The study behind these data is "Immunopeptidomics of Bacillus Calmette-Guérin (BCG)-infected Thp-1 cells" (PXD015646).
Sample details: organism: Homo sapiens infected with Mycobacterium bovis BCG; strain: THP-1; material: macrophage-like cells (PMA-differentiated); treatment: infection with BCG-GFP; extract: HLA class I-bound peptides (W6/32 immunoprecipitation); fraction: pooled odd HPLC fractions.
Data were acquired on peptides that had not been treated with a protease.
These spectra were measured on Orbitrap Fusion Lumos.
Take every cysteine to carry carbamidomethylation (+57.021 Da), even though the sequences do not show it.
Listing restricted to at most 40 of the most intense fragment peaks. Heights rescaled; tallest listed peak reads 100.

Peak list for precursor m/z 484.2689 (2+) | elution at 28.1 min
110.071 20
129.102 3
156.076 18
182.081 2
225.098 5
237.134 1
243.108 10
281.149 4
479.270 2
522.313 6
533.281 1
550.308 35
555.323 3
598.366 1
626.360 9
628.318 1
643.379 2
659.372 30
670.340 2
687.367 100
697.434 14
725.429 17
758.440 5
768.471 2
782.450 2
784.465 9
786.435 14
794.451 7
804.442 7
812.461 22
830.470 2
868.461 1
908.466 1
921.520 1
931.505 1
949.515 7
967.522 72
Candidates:
1) VGRLEAVSH	near certain, 99%
Modified residues: none | Molecular formula: C41H70N14O13 | Monoisotopic mass: 966.5247 Da | Precursor mass error: -1.5 ppm | Explained intensity: 32% | From protein: Adenylyl cyclase-associated protein 1 (CAP1, Q01518) | Protein positions: 15-23 | Residues the ladder does not order: G2-E5
Assigned peaks: 156.08 -> y1 | 243.11 -> y2 | 868.46 -> y8 | 555.32 -> b5 | 626.36 -> b6 | 725.43 -> b7 | 812.46 -> b8 | 225.10 -> y2-18 | 794.45 -> b8-18 | 129.10 -> a2 | 598.37 -> a6 | 697.43 -> a7 | 784.47 -> a8 | 110.07 -> immonium H
Probably mixed in: RPGPAAHVY, 2+, precursor 484.26. Ions: 182.08 -> y1 | 281.15 -> y2 | 479.27 -> b5 | 550.31 -> b6 | 687.37 -> b7 | 786.44 -> b8